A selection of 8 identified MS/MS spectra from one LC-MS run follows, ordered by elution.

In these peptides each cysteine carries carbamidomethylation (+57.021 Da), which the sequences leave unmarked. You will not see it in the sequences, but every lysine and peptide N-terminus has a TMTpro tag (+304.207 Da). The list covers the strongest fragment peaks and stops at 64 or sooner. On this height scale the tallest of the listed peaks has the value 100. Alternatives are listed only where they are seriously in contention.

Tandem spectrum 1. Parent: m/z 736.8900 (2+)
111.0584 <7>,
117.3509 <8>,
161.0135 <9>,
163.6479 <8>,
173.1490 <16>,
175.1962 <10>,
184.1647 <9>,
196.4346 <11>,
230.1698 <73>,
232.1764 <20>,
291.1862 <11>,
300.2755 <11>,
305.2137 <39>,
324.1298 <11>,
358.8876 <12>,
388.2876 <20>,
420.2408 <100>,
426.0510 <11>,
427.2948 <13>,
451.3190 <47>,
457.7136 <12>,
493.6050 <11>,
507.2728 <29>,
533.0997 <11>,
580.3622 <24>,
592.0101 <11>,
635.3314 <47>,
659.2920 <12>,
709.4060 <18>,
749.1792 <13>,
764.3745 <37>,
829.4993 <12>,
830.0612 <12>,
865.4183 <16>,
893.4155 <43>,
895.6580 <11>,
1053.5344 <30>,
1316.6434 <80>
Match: DSQEEEK (99%)
Monoisotopic mass: 1471.7651 Da
Precursor error: +0.2 ppm
Assignments:
m/z 451.3190: y1 +K
m/z 580.3622: y2 +E
m/z 709.4060: y3 +E
m/z 1053.5344: y6 +SQE
m/z 420.2408: b1 +D
m/z 507.2728: b2 +S
m/z 635.3314: b3 +Q
m/z 764.3745: b4 +E
m/z 893.4155: b5 +E
m/z 865.4183: a5
m/z 305.2137: intact tag

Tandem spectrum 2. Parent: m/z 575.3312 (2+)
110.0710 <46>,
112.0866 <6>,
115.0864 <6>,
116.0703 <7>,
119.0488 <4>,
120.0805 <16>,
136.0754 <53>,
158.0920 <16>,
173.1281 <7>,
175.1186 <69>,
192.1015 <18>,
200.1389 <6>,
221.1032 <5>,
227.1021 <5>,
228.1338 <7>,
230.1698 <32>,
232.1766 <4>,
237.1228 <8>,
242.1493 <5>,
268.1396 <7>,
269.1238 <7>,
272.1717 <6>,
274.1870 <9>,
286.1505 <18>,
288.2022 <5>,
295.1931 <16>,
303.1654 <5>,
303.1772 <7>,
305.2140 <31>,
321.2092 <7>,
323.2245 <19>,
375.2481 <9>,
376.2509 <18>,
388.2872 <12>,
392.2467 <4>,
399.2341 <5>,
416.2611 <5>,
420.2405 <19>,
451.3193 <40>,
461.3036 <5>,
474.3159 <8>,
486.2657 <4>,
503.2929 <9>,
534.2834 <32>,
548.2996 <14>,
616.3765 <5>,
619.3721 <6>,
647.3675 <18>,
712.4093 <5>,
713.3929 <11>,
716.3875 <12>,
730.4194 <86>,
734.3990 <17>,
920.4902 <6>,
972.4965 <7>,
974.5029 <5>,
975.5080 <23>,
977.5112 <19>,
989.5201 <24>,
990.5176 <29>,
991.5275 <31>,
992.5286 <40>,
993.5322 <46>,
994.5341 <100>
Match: DNISLQR (99%)
Monoisotopic mass: 1148.6474 Da
Precursor error: +0.4 ppm
Assignments:
m/z 175.1186: y1 +R
m/z 303.1772: y2 +Q
m/z 416.2611: y3 +L
m/z 503.2929: y4 +S
m/z 616.3765: y5 +I
m/z 730.4194: y6 +N
m/z 420.2405: b1 +D
m/z 534.2834: b2 +N
m/z 647.3675: b3 +I
m/z 734.3990: b4 +S
m/z 158.0920: y1-17
m/z 286.1505: y2-17
m/z 399.2341: y3-17
m/z 486.2657: y4-17
m/z 712.4093: y6-18
m/z 713.3929: y6-17
m/z 716.3875: b4-18
m/z 392.2467: a1
m/z 619.3721: a3
m/z 112.0866: imm(R-17)
m/z 305.2140: intact tag

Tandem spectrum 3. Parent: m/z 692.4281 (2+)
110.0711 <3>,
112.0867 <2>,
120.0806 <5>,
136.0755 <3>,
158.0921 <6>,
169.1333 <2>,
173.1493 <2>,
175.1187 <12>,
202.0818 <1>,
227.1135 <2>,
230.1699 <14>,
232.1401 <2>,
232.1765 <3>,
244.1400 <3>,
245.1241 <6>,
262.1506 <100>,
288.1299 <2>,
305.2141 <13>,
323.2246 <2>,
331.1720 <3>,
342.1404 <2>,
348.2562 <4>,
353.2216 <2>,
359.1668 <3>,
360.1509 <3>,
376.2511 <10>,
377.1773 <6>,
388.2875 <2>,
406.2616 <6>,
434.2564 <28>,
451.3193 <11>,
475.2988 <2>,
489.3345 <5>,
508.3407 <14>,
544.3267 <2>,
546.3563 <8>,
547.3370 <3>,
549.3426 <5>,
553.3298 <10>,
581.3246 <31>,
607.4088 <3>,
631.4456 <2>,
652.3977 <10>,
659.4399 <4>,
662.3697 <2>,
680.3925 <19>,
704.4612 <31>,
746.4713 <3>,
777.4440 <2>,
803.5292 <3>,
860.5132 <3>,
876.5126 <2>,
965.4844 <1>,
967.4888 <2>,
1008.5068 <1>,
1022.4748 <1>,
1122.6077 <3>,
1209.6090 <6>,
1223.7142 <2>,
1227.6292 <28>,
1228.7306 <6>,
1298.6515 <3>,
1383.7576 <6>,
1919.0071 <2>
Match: EFVPVGK (99%)
Monoisotopic mass: 1382.8419 Da
Precursor error: -0.2 ppm
Assignments:
m/z 451.3193: y1 +K
m/z 508.3407: y2 +G
m/z 607.4088: y3 +V
m/z 704.4612: y4 +P
m/z 803.5292: y5 +V
m/z 434.2564: b1 +E
m/z 581.3246: b2 +F
m/z 680.3925: b3 +V
m/z 777.4440: b4 +P
m/z 876.5126: b5 +V
m/z 406.2616: a1
m/z 553.3298: a2
m/z 652.3977: a3
m/z 120.0806: imm(F)
m/z 305.2141: intact tag

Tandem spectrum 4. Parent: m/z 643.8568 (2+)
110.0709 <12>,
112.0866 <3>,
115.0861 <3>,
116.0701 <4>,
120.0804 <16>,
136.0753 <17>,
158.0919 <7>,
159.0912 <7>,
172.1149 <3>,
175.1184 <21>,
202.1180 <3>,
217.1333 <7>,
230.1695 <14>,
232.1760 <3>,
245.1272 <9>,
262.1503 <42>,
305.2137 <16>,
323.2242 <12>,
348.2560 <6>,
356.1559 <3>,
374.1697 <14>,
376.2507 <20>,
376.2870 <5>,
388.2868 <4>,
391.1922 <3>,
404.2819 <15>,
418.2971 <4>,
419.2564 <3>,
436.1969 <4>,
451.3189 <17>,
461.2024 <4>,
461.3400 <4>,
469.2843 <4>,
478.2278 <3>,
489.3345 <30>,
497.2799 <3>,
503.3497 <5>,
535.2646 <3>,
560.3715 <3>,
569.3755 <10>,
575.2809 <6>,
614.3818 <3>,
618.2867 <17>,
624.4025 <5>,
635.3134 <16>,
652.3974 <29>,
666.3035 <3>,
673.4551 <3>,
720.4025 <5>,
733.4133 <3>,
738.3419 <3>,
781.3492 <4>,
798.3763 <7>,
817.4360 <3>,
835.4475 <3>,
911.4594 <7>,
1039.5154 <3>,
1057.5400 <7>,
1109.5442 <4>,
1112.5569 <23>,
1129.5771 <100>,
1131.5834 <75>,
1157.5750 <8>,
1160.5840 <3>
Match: ALYPFESR (99%)
Monoisotopic mass: 1285.6991 Da
Precursor error: -0.1 ppm
Assignments:
m/z 175.1184: y1 +R
m/z 262.1503: y2 +S
m/z 391.1922: y3 +E
m/z 635.3134: y5 +PF
m/z 798.3763: y6 +Y
m/z 911.4594: y7 +L
m/z 376.2507: b1 +A
m/z 489.3345: b2 +L
m/z 652.3974: b3 +Y
m/z 158.0919: y1-17
m/z 245.1272: y2-17
m/z 374.1697: y3-17
m/z 618.2867: y5-17
m/z 781.3492: y6-17
m/z 348.2560: a1
m/z 461.3400: a2
m/z 624.4025: a3
m/z 461.2024: PFES internal
m/z 112.0866: imm(R-17)
m/z 120.0804: imm(F)
m/z 136.0753: imm(Y)
m/z 305.2137: intact tag

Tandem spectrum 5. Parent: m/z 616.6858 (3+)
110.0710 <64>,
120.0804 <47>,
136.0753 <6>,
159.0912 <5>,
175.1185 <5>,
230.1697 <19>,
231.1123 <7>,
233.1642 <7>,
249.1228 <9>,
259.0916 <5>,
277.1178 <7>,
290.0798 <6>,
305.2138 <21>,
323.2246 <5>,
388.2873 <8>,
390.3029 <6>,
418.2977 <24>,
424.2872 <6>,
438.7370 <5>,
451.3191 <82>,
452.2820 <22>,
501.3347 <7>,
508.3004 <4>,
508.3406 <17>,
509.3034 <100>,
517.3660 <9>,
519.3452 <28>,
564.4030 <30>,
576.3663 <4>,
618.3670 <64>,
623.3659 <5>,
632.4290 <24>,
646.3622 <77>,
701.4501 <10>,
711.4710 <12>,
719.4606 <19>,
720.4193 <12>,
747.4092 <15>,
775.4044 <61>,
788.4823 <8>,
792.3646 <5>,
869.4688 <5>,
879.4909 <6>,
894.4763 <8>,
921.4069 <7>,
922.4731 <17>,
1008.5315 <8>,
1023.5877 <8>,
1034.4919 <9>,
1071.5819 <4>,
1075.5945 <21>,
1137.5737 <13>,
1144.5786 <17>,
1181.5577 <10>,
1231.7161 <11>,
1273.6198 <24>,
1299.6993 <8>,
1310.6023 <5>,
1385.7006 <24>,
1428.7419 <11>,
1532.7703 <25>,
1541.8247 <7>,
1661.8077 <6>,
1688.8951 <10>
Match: LTLSCEEFIK (99%)
Monoisotopic mass: 1847.0360 Da
Precursor error: -0.2 ppm
Assignments:
m/z 451.3191: y1 +K
m/z 564.4030: y2 +I
m/z 711.4710: y3 +F
m/z 418.2977: b1 +L
m/z 519.3452: b2 +T
m/z 632.4290: b3 +L
m/z 719.4606: b4 +S
m/z 879.4909: b5 +C
m/z 1008.5315: b6 +E
m/z 1137.5737: b7 +E
m/z 501.3347: b2-18
m/z 701.4501: b4-18
m/z 390.3029: a1
m/z 120.0804: imm(F)
m/z 305.2138: intact tag

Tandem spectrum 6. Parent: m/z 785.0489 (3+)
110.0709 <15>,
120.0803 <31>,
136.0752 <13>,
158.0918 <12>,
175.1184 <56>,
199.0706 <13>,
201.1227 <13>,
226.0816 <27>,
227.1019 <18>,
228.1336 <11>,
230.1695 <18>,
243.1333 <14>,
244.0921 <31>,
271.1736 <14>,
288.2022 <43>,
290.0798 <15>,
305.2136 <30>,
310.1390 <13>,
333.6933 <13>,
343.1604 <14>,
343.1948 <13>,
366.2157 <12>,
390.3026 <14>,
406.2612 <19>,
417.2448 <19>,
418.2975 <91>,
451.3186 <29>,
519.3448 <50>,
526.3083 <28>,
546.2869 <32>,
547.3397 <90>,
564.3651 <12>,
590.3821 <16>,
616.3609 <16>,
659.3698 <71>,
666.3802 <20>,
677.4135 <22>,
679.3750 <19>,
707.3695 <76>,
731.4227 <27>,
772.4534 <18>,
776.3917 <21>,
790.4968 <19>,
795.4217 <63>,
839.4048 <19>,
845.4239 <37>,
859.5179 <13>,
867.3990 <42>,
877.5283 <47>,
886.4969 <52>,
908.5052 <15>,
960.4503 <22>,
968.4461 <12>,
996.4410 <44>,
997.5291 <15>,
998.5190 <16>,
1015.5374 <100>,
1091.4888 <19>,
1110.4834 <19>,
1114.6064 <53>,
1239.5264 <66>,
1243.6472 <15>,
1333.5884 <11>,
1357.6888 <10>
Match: LECCENEVENIIEEIR (99%)
Monoisotopic mass: 2352.1262 Da
Precursor error: -0.6 ppm
Assignments:
m/z 175.1184: y1 +R
m/z 288.2022: y2 +I
m/z 417.2448: y3 +E
m/z 546.2869: y4 +E
m/z 659.3698: y5 +I
m/z 772.4534: y6 +I
m/z 886.4969: y7 +N
m/z 1015.5374: y8 +E
m/z 1114.6064: y9 +V
m/z 1243.6472: y10 +E
m/z 1357.6888: y11 +N
m/z 418.2975: b1 +L
m/z 547.3397: b2 +E
m/z 707.3695: b3 +C
m/z 867.3990: b4 +C
m/z 996.4410: b5 +E
m/z 1110.4834: b6 +N
m/z 1239.5264: b7 +E
m/z 158.0918: y1-17
m/z 271.1736: y2-17
m/z 997.5291: y8-18
m/z 998.5190: y8-17
m/z 390.3026: a1
m/z 519.3448: a2
m/z 679.3750: a3
m/z 839.4048: a4
m/z 968.4461: a5
m/z 226.0816: EN-18 internal
m/z 228.1336: NI internal
m/z 243.1333: IE internal
m/z 244.0921: EN internal
m/z 290.0798: EC internal
m/z 343.1604: NEV internal
m/z 305.2136: intact tag

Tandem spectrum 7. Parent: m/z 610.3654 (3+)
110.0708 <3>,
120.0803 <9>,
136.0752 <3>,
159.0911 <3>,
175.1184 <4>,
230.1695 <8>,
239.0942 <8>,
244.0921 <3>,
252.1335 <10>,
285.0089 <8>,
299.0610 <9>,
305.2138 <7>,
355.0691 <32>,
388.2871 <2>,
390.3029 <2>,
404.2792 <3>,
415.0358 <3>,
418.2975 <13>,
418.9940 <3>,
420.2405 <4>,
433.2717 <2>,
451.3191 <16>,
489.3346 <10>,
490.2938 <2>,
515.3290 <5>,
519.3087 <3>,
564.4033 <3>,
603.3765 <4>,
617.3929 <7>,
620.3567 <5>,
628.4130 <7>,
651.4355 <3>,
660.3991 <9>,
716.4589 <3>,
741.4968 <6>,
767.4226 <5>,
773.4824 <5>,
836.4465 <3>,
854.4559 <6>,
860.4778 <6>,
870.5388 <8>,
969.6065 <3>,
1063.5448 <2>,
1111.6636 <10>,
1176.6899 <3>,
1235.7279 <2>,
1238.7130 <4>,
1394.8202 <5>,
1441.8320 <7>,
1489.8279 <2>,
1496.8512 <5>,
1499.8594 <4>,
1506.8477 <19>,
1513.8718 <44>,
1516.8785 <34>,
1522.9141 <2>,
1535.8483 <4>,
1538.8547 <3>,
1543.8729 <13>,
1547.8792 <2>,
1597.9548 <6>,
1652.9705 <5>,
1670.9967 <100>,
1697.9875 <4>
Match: LAQQDVEILLNLR (90%)
Monoisotopic mass: 1828.0743 Da
Precursor error: +0.0 ppm
Assignments:
m/z 175.1184: y1 +R
m/z 515.3290: y4 +LNL
m/z 628.4130: y5 +L
m/z 741.4968: y6 +I
m/z 870.5388: y7 +E
m/z 969.6065: y8 +V
m/z 418.2975: b1 +L
m/z 489.3346: b2 +A
m/z 617.3929: b3 +Q
m/z 860.4778: b5 +QD
m/z 390.3029: a1
m/z 305.2138: intact tag

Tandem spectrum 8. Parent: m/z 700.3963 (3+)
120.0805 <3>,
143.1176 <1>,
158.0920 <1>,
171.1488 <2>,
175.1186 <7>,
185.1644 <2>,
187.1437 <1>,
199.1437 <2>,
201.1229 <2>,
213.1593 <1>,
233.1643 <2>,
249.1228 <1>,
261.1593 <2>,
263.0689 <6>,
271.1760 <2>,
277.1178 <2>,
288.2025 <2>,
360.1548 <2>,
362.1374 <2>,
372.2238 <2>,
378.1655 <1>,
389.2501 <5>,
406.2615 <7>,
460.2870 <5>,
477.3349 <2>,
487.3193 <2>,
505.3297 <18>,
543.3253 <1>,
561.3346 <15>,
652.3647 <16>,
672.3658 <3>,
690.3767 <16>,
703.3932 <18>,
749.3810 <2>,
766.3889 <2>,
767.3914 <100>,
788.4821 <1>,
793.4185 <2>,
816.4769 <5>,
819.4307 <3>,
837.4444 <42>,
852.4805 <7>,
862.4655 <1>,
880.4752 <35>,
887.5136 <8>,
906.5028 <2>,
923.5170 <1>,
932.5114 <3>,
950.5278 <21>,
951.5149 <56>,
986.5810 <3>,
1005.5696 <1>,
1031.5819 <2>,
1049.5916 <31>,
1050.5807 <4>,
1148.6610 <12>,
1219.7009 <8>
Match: TVM(ox)DLAVVLFETATLR (99%)
Monoisotopic mass: 2098.1669 Da
Precursor error: +0.1 ppm
Assignments:
m/z 175.1186: y1 +R
m/z 288.2025: y2 +L
m/z 389.2501: y3 +T
m/z 460.2870: y4 +A
m/z 561.3346: y5 +T
m/z 690.3767: y6 +E
m/z 837.4444: y7 +F
m/z 950.5278: y8 +L
m/z 1049.5916: y9 +V
m/z 1148.6610: y10 +V
m/z 1219.7009: y11 +A
m/z 406.2615: b1 +T
m/z 505.3297: b2 +V
m/z 652.3647: b3 +M(ox)
m/z 767.3914: b4 +D
m/z 880.4752: b5 +L
m/z 951.5149: b6 +A
m/z 1050.5807: b7 +V
m/z 158.0920: y1-17
m/z 271.1760: y2-17
m/z 372.2238: y3-17
m/z 543.3253: y5-18
m/z 672.3658: y6-18
m/z 819.4307: y7-18
m/z 932.5114: y8-18
m/z 1031.5819: y9-18
m/z 487.3193: b2-18
m/z 703.3932: b4-64
m/z 749.3810: b4-18
m/z 816.4769: b5-64
m/z 862.4655: b5-18
m/z 887.5136: b6-64
m/z 986.5810: b7-64
m/z 477.3349: a2
m/z 852.4805: a5
m/z 923.5170: a6
m/z 171.1488: VV-28 internal
m/z 185.1644: VL-28 internal
m/z 199.1437: VV internal
m/z 213.1593: VL internal
m/z 233.1643: LF-28 internal
m/z 249.1228: FE-28 internal
m/z 261.1593: LF internal
m/z 263.0689: M(ox)D internal
m/z 277.1178: FE internal
m/z 360.1548: FET-18 internal
m/z 362.1374: VM(ox)D internal
m/z 378.1655: FET internal
m/z 120.0805: imm(F)

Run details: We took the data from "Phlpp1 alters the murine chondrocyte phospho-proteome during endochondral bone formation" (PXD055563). The sample analysed here came from Mus musculus. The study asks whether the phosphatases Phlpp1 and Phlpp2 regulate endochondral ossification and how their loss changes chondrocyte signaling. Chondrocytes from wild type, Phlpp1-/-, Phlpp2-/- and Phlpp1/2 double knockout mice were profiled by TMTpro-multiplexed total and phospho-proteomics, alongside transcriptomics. Conditions of this sample: material: chondrocytes; extract: total protein (unenriched); fraction: 09. The proteins underwent trypsin digestion. These spectra were measured on Orbitrap Fusion Lumos.